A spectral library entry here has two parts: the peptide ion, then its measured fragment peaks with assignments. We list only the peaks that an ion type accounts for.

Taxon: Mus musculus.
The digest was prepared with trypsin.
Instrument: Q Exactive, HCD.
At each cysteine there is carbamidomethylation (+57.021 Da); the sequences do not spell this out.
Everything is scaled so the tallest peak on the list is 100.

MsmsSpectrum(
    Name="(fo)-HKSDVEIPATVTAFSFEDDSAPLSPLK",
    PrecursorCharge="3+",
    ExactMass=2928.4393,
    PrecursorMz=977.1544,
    ms2=[(157.097, 4, "internal SP-28"), (166.061, 5, "b1"), (169.097, 33, "internal PA"), (173.092, 18, "internal AT"), (173.128, 16, "internal TV-28"), (183.113, 17, "internal TV-18"), (183.149, 32, "internal IP-28"), (185.092, 10, "internal SP"), (201.124, 17, "internal TV"), (207.113, 16, "internal FS-28"), (211.144, 25, "internal IP"), (217.098, 3, "internal FS-18"), (229.118, 4, "internal VE"), (235.107, 16, "internal FS"), (249.122, 4, "internal FE-28"), (252.134, 74, "internal PAT-18"), (260.196, 5, "y2"), (270.145, 37, "internal PAT"), (276.145, 12, "b2-18"), (277.118, 9, "internal FE"), (280.165, 9, "internal PLS-18"), (294.155, 9, "b2"), (298.176, 28, "internal PLS"), (339.238, 5, "y3-18"), (357.249, 90, "y3"), (369.213, 16, "internal PATV"), (426.273, 4, "y4-18"), (444.283, 43, "y4"), (470.257, 6, "internal PATVT"), (478.202, 10, "b4-18"), (496.212, 5, "b4"), (544.771, 14, "b10-18(2+)"), (553.777, 4, "b10(2+)"), (554.276, 5, "b10(2+) iso1"), (577.273, 5, "b5-18"), (594.305, 4, "b11-18(2+)"), (595.284, 12, "b5"), (636.414, 4, "y6-18"), (644.828, 9, "b12-18(2+)"), (653.834, 5, "b12(2+)"), (654.419, 100, "y6"), (696.332, 3, "a6"), (706.317, 14, "b6-18"), (724.326, 29, "b6"), (725.456, 15, "y7"), (809.417, 18, "a7"), (812.487, 25, "y8"), (819.399, 25, "b7-18"), (837.408, 90, "b7"), (927.513, 15, "y9"), (993.465, 4, "b18-17(2+)"), (1005.494, 5, "b9"), (1042.541, 27, "y10"), (1088.535, 4, "b10-18"), (1106.546, 10, "b10"), (1153.568, 4, "y11-18"), (1171.577, 25, "y11"), (1318.640, 27, "y12"), (1377.692, 8, "b13"), (1405.689, 27, "y13"), (1552.752, 10, "y14"), (1553.757, 14, "y14 iso1")]
)
Match probability: 85%